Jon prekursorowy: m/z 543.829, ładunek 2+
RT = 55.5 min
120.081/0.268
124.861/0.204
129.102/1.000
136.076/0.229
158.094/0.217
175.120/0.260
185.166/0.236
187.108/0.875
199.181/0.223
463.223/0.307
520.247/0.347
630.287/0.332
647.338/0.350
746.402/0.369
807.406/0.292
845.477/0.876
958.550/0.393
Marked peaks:
175.120	y1
647.338	y5
746.402	y6
845.477	y7
958.550	y8
158.094	y1-NH3
Proposed sequence: KLVVTIEER
Probability: 0.99
Mods: none
Molecular formula: C48H87N13O15
Calculated mass: 1085.6445 Da
Bond coverage: 5 of 8
Protein: Guanylate-binding protein 3 (Gbp3, Q61107)
Protein positions: 376-384
Species: Mus musculus
Residues whose order the peaks leave open: T5-E8

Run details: Sample organism: Mus musculus. Proteolysis was carried out with trypsin. Run on Orbitrap Exploris 480, fragmented with HCD.